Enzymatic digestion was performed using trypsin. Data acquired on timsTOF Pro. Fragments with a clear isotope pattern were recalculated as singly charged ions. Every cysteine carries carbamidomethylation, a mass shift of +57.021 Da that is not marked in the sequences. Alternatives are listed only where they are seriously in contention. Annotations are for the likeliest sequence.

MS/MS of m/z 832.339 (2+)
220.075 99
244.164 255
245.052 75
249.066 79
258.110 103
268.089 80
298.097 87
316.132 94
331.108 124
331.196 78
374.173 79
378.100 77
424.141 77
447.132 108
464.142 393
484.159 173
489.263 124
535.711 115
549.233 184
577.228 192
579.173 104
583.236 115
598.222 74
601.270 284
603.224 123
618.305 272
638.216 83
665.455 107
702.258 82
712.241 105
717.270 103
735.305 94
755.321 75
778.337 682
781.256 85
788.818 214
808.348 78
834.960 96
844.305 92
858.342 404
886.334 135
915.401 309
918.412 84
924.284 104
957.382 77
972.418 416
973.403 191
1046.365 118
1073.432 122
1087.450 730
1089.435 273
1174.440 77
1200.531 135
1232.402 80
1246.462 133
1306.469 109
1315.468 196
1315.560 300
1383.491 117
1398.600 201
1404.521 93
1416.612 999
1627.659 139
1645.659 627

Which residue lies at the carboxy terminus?
Lysine (K)

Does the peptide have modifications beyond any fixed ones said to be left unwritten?
Negative.

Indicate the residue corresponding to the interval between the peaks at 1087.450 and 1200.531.
The interval measures 113.081 and matches leucine or isoleucine (L/I), residue mass 113.084.

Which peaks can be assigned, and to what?
* 244.164 = y2 +PK
* 331.196 = y3 +S
* 489.263 = y5 +GT
* 618.305 = y6 +E
* 778.337 = y7 +C
* 915.401 = y8 +H
* 972.418 = y9 +G
* 1087.450 = y10 +D
* 1200.531 = y11 +L
* 1315.560 = y12 +D
* 1416.612 = y13 +T
* 788.818 = y14²⁺ +C
* 464.142 = b4
* 577.228 = b5 +L
* 886.334 = b8 +DGH
* 1046.365 = b9 +C
* 535.711 = y10-NH3²⁺
* 1398.600 = y13-H2O
* 331.108 = b3-H2O
* 1315.468 = b12-H2O
* 220.075 = a2
* 549.233 = a5
* 858.342 = a8
* 298.097 = int HC
* 484.159 = int GHCE

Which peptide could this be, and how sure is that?
SCTDLDGHCEGTSPK, probability 99%

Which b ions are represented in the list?
b4, b5, b8 and b9.

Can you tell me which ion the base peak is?
The ion observed at m/z 1416.612 is y13. It represents the last 13 residues (TDLDGHCEGTSPK), charge 1+.

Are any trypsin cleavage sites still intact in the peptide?
No, none.

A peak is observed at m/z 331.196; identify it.
Ion: y3. m/z: 331.196. Corresponds to the last 3 residues (SPK), charge 1+.